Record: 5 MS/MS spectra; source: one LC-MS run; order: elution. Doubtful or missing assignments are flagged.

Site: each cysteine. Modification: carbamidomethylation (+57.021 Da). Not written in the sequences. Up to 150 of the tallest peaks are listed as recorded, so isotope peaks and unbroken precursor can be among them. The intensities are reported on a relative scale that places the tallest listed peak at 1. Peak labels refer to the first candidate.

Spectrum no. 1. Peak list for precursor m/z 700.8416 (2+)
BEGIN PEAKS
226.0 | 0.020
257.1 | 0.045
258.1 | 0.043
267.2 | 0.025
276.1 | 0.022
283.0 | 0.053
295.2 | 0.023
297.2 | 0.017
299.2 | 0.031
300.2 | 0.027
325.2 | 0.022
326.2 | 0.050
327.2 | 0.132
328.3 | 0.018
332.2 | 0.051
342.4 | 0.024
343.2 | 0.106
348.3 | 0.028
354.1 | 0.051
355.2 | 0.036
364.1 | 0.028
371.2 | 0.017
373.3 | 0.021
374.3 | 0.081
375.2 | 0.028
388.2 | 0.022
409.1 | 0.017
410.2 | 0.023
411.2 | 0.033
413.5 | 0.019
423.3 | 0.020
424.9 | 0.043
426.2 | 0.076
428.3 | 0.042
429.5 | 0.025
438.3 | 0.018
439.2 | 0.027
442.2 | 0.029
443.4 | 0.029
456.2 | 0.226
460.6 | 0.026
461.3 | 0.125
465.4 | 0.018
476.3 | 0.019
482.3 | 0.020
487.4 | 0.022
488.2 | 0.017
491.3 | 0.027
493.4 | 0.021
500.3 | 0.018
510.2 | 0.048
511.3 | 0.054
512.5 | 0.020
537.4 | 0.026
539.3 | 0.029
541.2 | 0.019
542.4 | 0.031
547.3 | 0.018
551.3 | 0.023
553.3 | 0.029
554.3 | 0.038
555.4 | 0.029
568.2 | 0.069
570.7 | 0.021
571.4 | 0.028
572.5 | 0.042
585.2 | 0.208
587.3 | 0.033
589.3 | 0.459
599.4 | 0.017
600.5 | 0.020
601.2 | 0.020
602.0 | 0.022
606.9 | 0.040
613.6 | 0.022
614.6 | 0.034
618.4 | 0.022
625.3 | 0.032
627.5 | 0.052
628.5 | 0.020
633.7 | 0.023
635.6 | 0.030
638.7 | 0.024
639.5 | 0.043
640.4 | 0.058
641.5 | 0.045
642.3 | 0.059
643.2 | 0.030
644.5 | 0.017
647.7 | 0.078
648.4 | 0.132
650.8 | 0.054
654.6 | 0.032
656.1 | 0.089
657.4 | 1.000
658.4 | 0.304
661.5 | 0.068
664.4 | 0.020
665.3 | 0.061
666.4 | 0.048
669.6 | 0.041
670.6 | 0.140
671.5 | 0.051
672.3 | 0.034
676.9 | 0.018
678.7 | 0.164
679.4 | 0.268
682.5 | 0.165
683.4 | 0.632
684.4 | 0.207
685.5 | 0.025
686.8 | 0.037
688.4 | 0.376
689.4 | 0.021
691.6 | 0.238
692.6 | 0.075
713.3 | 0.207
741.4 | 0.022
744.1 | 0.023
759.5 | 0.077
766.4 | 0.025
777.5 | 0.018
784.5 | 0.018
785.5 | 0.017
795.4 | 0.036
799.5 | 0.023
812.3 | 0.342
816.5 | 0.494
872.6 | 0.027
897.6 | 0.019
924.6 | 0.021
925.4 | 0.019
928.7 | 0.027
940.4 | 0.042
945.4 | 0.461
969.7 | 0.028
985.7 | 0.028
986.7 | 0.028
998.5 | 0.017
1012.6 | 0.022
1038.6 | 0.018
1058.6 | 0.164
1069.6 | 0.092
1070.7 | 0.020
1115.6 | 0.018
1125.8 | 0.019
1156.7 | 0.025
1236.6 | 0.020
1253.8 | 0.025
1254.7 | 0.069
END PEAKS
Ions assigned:
  332.2 y3+
  461.3 y4+
  589.3 y5+
  688.4 y6+
  759.5 y7+
  816.5 y8+
  945.4 y9+
  1058.6 y10+
  343.2 b3+
  456.2 b4+
  585.2 b5+
  642.3 b6+
  713.3 b7+
  812.3 b8+
  940.4 b9+
  1069.6 b10+
  1254.7 b12+
  741.4 y7-H2O+
  325.2 b3-H2O+
  326.2 b3-NH3+
  439.2 b4-NH3+
  568.2 b5-NH3+
  625.3 b6-NH3+
  795.4 b8-NH3+
  1236.6 b12-H2O+
  428.3 a4+
  691.6 precursor-H2O++
  643.2 b6+ isotope
  689.4 y6+ isotope
  1070.7 b10+ isotope
Putative peptide: [+43.0058]-GNQIEGAVQEGQK
Estimated confidence: good
Alternatives: -
Modified residues: carbamylation on the N-terminus | Cleavages seen: 9 of 12 | Taxon: Bacillus subtilis

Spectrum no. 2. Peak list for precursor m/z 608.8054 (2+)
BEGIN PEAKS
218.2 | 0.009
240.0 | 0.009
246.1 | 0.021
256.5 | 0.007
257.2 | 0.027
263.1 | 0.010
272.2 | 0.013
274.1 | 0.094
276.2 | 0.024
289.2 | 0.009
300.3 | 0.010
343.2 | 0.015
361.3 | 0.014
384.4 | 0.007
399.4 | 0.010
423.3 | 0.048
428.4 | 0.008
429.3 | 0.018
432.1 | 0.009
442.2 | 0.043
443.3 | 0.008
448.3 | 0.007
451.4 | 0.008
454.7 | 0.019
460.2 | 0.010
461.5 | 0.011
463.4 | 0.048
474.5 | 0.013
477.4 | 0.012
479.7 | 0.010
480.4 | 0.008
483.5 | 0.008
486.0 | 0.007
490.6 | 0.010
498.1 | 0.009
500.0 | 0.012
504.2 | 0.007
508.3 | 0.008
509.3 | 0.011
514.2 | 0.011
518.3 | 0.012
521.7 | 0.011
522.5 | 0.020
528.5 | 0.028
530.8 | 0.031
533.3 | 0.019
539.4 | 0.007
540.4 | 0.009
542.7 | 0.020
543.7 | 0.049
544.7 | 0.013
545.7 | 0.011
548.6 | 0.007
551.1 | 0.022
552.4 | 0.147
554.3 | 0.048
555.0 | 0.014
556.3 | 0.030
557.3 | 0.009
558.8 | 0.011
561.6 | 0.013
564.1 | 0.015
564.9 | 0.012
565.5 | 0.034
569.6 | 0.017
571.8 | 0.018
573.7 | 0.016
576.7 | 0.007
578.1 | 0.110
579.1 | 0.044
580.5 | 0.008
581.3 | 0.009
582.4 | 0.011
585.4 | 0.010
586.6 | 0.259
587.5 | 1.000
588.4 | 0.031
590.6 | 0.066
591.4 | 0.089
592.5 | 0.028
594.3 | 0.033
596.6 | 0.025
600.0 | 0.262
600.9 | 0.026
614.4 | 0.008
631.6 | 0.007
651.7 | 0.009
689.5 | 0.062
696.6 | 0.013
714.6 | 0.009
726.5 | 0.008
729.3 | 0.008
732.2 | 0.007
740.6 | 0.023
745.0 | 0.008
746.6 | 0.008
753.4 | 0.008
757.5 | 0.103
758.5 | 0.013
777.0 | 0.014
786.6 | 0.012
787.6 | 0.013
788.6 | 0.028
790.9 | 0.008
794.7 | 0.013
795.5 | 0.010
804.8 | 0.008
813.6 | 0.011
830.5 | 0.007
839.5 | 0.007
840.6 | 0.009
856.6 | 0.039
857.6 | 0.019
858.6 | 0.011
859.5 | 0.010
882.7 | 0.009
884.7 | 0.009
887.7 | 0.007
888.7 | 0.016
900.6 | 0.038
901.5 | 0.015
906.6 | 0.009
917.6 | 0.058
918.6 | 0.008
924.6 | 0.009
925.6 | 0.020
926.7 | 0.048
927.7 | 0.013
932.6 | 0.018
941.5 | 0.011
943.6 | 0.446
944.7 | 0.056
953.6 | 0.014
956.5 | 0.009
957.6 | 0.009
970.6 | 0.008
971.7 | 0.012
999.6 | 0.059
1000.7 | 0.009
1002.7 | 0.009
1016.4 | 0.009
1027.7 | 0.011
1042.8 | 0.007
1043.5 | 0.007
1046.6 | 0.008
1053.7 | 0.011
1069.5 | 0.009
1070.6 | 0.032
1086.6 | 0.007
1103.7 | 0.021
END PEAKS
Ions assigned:
  276.2 y2+
  423.3 y3+
  586.6 y4+
  757.5 y5+
  856.6 y6+
  943.6 y7+
  1103.7 y8+
  552.4 y8++
  274.1 b2+
  1070.6 b8+
  925.6 y7-H2O+
  926.7 y7-NH3+
  246.1 a2+
  600.0 precursor-H2O++
  758.5 y5+ isotope
  857.6 y6+ isotope
  927.7 y7-NH3+ isotope
  944.7 y7+ isotope
Putative peptide: ICSVK[+43.0058]YFEK
Estimated confidence: good
Alternatives: -
Modified residues: carbamylation on K5 | Cleavages seen: 8 of 8 | Taxon: Bacillus subtilis

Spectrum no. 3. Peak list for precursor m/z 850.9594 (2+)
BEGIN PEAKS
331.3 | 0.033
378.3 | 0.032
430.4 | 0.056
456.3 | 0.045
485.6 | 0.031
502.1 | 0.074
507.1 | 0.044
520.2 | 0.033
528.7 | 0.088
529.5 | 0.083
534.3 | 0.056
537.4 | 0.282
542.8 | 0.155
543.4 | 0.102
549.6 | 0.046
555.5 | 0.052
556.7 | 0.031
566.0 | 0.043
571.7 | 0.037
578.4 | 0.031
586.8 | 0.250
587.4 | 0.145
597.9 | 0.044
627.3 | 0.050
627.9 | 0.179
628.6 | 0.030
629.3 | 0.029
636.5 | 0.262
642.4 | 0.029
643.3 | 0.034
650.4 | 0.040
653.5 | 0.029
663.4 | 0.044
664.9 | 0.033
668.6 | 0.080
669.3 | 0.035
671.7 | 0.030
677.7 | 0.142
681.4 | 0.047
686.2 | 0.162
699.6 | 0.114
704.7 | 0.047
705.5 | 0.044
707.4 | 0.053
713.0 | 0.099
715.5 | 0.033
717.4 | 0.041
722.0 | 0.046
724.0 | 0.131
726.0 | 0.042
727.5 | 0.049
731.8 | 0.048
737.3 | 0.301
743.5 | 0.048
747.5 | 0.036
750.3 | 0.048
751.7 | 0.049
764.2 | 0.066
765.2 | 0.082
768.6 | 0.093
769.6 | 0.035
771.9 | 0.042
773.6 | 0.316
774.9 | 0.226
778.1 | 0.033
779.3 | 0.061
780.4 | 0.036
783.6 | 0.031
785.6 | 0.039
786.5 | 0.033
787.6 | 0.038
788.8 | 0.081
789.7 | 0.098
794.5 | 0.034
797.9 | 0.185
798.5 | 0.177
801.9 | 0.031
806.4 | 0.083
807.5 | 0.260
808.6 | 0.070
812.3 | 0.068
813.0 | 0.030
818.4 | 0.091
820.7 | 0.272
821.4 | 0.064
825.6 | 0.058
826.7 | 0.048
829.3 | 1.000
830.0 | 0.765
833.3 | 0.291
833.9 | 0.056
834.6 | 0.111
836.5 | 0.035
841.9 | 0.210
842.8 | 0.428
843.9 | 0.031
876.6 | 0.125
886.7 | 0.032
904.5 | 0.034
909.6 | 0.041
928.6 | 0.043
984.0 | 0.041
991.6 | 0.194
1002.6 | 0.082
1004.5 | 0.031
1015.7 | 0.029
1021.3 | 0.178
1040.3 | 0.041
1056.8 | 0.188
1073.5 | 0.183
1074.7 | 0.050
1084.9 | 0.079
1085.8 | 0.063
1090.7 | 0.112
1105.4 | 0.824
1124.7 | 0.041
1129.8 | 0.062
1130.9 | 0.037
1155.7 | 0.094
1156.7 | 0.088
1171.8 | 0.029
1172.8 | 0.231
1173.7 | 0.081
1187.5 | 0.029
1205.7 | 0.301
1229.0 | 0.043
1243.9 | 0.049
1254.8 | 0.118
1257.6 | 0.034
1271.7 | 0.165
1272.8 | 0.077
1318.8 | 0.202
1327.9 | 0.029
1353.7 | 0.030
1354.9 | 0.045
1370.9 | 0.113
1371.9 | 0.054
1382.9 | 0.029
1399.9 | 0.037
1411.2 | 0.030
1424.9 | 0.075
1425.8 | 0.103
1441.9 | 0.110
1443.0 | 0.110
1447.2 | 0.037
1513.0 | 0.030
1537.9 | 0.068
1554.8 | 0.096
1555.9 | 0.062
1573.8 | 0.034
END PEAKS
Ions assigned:
  331.3 y3+
  430.4 y4+
  628.6 y6+
  699.6 y7+
  928.6 y9+
  1084.9 y10+
  773.6 b6+
  1002.6 b8+
  1073.5 b9+
  537.4 b9++
  1172.8 b10+
  1271.7 b11+
  636.5 b11++
  1370.9 b12+
  686.2 b12++
  1441.9 b13+
  1554.8 b14+
  1155.7 b10-NH3+
  1254.8 b11-NH3+
  1353.7 b12-NH3+
  1424.9 b13-NH3+
  1537.9 b14-NH3+
  841.9 precursor-H2O++
  1074.7 b9+ isotope
  1085.8 y10+ isotope
  1173.7 b10+ isotope
  1272.8 b11+ isotope
  1371.9 b12+ isotope
  1443.0 b13+ isotope
  1555.9 b14+ isotope
Putative peptide: [+43.0058]-MNVNDRTQAVVVAIK
Estimated confidence: good
Alternatives: -
Modified residues: carbamylation on the N-terminus | Cleavages seen: 9 of 14 | Taxon: Bacillus subtilis

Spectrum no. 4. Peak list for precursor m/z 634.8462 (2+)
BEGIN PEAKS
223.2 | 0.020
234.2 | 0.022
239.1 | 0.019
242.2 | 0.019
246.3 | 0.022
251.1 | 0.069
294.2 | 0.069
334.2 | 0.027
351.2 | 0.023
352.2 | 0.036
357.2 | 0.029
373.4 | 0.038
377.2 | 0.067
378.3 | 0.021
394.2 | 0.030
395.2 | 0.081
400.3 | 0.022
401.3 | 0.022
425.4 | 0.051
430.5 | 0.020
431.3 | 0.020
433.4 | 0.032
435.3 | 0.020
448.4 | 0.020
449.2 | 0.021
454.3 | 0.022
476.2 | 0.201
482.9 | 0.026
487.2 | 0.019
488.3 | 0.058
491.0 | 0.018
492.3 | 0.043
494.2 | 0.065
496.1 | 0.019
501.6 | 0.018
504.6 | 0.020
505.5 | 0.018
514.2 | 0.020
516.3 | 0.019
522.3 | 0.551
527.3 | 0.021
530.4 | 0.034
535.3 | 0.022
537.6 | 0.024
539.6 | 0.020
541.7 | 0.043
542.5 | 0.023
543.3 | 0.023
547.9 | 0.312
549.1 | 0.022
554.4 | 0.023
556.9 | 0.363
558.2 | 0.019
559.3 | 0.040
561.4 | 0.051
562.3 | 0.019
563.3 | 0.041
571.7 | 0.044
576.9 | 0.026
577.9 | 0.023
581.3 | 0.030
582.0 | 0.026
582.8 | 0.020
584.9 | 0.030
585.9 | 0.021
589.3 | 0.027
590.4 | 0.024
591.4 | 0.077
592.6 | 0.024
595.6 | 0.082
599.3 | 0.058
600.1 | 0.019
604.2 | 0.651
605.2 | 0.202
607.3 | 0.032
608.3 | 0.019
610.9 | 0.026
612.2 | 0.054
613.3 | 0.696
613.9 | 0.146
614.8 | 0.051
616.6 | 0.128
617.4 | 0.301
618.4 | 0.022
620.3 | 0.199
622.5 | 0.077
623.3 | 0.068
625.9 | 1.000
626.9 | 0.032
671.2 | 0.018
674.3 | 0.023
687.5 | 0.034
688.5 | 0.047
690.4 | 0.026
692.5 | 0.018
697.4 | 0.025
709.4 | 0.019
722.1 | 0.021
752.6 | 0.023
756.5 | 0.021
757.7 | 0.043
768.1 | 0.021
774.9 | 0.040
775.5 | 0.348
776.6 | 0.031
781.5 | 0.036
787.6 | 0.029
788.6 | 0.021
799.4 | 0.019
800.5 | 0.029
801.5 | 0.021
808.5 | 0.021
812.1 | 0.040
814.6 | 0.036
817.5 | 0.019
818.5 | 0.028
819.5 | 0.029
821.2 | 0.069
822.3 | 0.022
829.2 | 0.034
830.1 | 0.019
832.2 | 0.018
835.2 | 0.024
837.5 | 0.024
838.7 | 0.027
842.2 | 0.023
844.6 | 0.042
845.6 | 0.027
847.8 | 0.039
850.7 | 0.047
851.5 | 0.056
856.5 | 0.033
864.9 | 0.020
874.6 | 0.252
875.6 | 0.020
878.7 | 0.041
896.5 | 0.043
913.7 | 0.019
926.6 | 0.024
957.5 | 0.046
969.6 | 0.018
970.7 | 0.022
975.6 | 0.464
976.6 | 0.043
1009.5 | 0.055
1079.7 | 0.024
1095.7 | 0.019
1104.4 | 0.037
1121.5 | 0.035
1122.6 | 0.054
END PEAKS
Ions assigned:
  373.4 y3+
  488.3 y4+
  617.4 y5+
  688.5 y6+
  775.5 y7+
  874.6 y8+
  975.6 y9+
  556.9 y10++
  294.2 b2+
  395.2 b3+
  581.3 b5+
  781.5 b7+
  896.5 b8+
  1009.5 b9+
  1122.6 b10+
  599.3 y5-H2O+
  547.9 y10-H2O++
  476.2 b4-H2O+
  563.3 b5-H2O+
  625.9 precursor-H2O++
  618.4 y5+ isotope
  776.6 y7+ isotope
  875.6 y8+ isotope
  976.6 y9+ isotope
Putative peptide: [+43.0058]-LHTVSAEDLLK
Estimated confidence: good
Alternatives: -
Modified residues: carbamylation on the N-terminus | Cleavages seen: 10 of 10 | Taxon: Bacillus subtilis

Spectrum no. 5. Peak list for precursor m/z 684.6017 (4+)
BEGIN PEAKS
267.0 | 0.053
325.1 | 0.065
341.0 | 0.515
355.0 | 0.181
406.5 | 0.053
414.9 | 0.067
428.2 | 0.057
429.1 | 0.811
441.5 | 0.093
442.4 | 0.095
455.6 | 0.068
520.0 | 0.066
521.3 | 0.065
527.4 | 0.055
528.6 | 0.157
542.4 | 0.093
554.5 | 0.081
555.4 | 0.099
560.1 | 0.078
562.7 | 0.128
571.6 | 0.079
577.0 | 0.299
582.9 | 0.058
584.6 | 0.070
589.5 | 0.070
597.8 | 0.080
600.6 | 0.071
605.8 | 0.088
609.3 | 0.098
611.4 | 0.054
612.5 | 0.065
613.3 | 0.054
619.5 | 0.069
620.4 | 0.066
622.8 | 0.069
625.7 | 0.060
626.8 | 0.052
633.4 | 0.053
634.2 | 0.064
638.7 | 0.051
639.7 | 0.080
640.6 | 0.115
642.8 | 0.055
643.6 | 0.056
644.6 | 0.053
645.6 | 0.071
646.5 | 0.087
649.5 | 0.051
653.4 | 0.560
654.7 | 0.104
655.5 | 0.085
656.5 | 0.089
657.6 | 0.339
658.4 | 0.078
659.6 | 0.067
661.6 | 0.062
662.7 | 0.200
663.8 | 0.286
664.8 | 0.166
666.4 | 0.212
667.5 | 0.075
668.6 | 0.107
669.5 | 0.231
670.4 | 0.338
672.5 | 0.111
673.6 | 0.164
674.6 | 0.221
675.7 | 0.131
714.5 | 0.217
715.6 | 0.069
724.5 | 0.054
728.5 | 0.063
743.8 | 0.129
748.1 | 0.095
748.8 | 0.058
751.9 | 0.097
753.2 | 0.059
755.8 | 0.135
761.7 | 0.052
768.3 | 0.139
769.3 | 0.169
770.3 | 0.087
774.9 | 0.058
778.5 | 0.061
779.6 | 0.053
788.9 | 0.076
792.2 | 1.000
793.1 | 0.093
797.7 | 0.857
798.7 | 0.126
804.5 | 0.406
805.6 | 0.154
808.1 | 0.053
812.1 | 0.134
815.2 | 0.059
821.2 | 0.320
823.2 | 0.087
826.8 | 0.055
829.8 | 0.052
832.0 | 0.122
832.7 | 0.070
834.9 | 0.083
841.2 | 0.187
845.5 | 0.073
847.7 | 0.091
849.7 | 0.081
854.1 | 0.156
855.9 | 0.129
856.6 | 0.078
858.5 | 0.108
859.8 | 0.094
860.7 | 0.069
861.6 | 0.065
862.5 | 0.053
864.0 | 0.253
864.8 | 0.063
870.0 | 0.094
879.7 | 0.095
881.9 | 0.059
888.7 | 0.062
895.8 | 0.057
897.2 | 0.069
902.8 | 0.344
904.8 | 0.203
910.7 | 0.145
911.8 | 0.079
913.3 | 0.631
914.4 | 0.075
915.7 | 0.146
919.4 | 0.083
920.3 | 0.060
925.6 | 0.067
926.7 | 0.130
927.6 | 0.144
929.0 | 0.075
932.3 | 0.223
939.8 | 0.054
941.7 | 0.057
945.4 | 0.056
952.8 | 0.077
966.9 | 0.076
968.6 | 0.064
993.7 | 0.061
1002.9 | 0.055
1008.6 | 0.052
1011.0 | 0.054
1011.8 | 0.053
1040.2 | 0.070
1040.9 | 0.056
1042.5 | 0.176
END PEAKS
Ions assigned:
  542.4 y4+
  657.6 y5+
  804.5 y6+
  653.4 b6+
  879.7 b8+
  1008.6 b9+
  769.3 b13++
  797.7 b14++
  902.8 b16++
  821.2 b21+++
  554.5 b5+ or b10++
  805.6 y6+ isotope
Putative peptide: [+43.0058]-AARLVVPEEVRWSGPLQFDHEEK
Estimated confidence: fair
Alternatives: -

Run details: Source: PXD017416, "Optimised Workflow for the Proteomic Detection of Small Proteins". Organism(s): Bacillus subtilis subsp. subtilis str. 168. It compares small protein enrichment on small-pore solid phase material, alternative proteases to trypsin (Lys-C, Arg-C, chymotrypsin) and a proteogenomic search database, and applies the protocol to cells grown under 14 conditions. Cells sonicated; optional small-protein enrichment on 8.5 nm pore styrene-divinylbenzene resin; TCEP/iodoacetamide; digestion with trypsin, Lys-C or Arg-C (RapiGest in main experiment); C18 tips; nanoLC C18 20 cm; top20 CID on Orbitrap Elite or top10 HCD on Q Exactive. Sample details: strain: 168 trp+; material: cells; extract: Lys-C digest; method: LTQ Orbitrap Elite, CID. The peptides result from digestion with trypsin. The fragments were produced by CID. Expect fragment mass errors of up to 0.5 m/z.